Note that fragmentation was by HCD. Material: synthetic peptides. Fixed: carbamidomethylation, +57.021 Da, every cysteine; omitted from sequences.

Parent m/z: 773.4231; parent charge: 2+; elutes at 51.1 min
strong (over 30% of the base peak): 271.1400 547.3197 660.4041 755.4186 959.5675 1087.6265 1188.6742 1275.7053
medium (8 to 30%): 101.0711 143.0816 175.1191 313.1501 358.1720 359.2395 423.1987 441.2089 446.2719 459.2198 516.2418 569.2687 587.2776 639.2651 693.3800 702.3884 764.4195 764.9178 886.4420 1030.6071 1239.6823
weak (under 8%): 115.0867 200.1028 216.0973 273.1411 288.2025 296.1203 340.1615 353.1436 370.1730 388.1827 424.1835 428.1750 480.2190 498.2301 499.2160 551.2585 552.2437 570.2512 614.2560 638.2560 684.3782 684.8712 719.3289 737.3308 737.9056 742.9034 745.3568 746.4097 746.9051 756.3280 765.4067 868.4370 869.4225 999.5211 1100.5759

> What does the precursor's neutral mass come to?
Evaluating 2 × (m/z − 1.00728) gives 1544.832 Da.

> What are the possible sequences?
- AAQSTGAWILTSALR | very high, 99%

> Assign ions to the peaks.
y1 175.1191; y2 288.2025; y3 359.2395; y4 446.2719; y5 547.3197; y6 660.4041; y8 959.5675; y9 1030.6071; y10 1087.6265; y11 1188.6742; y12 1275.7053; y13^2 702.3884; y14^2 737.9056; b2 143.0816; b3 271.1400; b4 358.1720; b5 459.2198; b6 516.2418; b7 587.2776; b9 886.4420; b10 999.5211; b11 1100.5759; y13-H2O^2 693.3800; b4-H2O 340.1615; b5-H2O 441.2089; b6-H2O 498.2301; b6-NH3 499.2160; b7-H2O 569.2687; b7-NH3 570.2512; b8-NH3 756.3280; b9-H2O 868.4370; b9-NH3 869.4225; a2 115.0867; p-H2O^2 764.4195; AQ internal 200.1028; QS internal 216.0973; AQST internal 388.1827; immonium Q 101.0711; p-H2O^2 isotope 764.9178

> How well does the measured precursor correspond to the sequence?
The deviation from the calculated m/z of 773.4228 is +0.4 ppm.

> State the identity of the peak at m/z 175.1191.
The signal at m/z 175.1191 is annotated y1: the last residue (R), charge 1+.

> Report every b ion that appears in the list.
b2, b3, b4, b5, b6, b7, b9, b10 and b11.